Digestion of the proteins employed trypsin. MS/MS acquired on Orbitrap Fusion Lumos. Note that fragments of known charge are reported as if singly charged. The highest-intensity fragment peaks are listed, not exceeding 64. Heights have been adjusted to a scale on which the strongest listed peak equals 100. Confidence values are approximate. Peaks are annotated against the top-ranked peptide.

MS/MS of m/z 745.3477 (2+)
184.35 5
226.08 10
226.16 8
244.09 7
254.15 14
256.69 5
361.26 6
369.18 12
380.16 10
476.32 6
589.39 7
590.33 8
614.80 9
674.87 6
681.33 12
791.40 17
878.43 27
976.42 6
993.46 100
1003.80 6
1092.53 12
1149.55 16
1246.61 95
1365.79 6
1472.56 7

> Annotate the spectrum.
[(590.33, "y6+"), (791.40, "y8+"), (878.43, "y9+"), (993.46, "y10+"), (1092.53, "y11+"), (1149.55, "y12+"), (1246.61, "y13+"), (244.09, "b2+"), (614.80, "y13-H2O++"), (226.08, "b2-H2O+"), (380.16, "b4-H2O+"), (254.15, "PGV internal"), (369.18, "PGVN(deam) internal")]

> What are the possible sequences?
ENPGVN(deam)SSNSGAVTR
Conf.: 99%
Other contenders: none